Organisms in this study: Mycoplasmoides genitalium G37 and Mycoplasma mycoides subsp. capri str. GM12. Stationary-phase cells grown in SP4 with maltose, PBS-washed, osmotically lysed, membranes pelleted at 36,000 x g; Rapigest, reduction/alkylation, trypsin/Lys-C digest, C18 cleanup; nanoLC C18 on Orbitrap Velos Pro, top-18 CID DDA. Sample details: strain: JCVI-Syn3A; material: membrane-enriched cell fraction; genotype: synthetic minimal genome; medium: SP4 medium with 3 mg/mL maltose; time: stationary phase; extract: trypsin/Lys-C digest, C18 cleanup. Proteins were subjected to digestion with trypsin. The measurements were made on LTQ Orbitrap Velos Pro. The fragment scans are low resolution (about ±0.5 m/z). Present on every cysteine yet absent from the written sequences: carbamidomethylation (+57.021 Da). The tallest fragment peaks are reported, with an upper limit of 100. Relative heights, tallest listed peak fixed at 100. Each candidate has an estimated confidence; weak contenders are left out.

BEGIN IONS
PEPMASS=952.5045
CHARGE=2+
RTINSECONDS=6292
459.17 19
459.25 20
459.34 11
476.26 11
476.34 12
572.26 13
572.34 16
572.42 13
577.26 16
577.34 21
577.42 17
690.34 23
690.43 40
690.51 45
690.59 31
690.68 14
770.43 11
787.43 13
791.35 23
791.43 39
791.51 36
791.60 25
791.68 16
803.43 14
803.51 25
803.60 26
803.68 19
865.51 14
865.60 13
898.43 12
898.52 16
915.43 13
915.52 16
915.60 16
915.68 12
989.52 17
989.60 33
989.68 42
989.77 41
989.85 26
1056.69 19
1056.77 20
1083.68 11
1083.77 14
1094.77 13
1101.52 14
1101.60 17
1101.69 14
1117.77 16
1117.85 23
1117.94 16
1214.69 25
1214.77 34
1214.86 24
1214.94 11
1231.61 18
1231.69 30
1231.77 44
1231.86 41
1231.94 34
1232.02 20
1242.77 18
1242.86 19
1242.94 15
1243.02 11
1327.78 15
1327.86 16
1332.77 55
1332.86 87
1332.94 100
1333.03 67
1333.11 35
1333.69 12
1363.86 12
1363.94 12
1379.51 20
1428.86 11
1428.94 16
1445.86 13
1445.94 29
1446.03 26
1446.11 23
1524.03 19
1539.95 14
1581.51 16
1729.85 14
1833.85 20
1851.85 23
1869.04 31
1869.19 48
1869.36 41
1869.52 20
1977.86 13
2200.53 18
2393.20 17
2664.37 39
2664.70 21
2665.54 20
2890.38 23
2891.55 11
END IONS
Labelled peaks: 1332.94 y11 | 690.51 y6 | 1231.77 y10 | 989.68 y8 | 1214.77 b10 | 1445.94 y12 | 803.60 y7 | 1117.85 y9 | 577.34 y5 | 459.25 b4 | 1101.60 b9 | 1327.86 b11 | 915.60 b8 | 898.52 b8-17 | 572.34 b5 | 1428.94 b12 | 1539.95 b13-18 | 1083.77 b9-18 | 787.43 b7 | 476.34 y4 | 770.43 b7-17
Best candidate: TDLEITNQWILTQ[Deamidated]LSK
Reliability: 85%
Modified residues: deamidation on Q13; Theoretical neutral mass: 1902.9939 Da; Explained intensity: 24%; Bonds covered: 9 of 15; From protein: Valine--tRNA ligase (valS, Q6MTU2); Residues: 601-616